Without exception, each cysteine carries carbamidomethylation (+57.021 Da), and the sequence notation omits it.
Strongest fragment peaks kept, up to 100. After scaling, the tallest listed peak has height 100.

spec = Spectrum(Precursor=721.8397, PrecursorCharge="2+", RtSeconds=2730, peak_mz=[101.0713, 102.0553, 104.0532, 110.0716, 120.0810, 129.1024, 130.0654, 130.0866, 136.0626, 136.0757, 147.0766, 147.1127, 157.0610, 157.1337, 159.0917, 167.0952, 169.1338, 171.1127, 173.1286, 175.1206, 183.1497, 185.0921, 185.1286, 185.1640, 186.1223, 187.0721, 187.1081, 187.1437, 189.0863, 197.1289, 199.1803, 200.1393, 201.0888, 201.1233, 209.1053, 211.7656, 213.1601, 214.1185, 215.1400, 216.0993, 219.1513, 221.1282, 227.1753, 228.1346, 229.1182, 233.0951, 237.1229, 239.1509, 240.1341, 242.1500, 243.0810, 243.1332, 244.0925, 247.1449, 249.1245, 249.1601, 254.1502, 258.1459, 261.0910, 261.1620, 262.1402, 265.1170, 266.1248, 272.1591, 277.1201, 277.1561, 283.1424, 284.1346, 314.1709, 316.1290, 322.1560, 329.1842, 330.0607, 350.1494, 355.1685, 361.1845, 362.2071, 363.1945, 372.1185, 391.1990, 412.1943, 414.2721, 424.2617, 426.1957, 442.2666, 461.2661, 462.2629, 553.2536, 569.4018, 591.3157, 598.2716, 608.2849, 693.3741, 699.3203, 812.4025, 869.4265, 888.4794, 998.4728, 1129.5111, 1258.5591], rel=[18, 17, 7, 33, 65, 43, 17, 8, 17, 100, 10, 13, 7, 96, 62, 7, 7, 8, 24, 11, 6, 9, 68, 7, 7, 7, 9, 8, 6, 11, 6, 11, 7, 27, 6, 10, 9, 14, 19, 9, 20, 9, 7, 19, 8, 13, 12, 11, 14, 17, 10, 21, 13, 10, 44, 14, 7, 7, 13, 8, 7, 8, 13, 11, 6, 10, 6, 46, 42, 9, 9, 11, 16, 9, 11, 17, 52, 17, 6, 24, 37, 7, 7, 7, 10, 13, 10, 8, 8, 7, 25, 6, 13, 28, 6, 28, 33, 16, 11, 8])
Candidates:
1) AIEMEGLTWGAHQ (confidence 0.99)
Matched intensity: 35%
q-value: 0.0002
Measured neutral mass: 1441.665 Da
Identified fragments:
147.08  y1
284.13  y2
355.17  y3
412.19  y4
598.27  y5
699.32  y6
812.40  y7
869.43  y8
998.47  y9
1129.51  y10
1258.56  y11
185.13  b2
314.17  b3
266.12  y2-H2O
157.13  a2
254.15  GLT-H2O internal
272.16  GLT internal
101.07  imm Q
102.06  imm E
104.05  imm M
110.07  imm H
159.09  imm W

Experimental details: The sample material stems from Saccharomyces cerevisiae. The sample: material: affinity-purified protein complexes from cell lysate; medium: YPD rich medium; time: grown to OD600 1.0; extract: anti-FLAG or IgG bead affinity purification, on-bead trypsin digest. The protease used was trypsin. Instrument: Q Exactive HF (fragmentation by HCD).